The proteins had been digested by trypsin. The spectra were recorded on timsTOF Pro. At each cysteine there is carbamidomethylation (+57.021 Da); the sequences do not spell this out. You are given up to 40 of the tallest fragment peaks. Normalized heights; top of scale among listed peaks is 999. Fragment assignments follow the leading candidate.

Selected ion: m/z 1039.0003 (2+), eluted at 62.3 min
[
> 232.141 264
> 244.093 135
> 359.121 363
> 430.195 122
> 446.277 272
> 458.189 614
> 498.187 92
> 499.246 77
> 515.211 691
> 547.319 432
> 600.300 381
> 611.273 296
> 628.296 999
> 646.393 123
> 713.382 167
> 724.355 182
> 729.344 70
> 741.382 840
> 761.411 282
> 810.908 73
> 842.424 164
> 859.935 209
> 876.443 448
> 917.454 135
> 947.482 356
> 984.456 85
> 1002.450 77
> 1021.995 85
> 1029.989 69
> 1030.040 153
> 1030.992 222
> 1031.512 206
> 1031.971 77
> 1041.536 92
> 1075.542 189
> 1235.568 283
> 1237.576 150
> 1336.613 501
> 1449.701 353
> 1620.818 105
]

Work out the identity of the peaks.
y2 +GR: 232.141
y4 +TI: 446.277
y5 +T: 547.319
y6 +V: 646.393
y7 +D: 761.411
y8 +D: 876.443
y9 +A: 947.482
y10 +Q: 1075.542
y11 +C: 1235.568
y12 +T: 1336.613
y13 +I: 1449.701
b4: 458.189
b5 +G: 515.211
b6 +I: 628.296
b7 +I: 741.382
b8 +T: 842.424
b9 +C: 1002.450
b5-NH3: 498.187
b6-NH3: 611.273
b7-NH3: 724.355
b9-H2O: 984.456
a4: 430.195
a6: 600.300
a7: 713.382
precursor-H2O++: 1029.989

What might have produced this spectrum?
NDDIGIITCQADDVTTIGR
Confidence in the match: near certain, 99%

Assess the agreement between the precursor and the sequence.
Theory gives m/z 1038.9970; the error is then +3.2 ppm.

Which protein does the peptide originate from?
Uncharacterized protein (IZO911_LOCUS27891, A0A814VI71, Adineta steineri), residues 13793 to 13811; it is shared, with other genes numbering 7.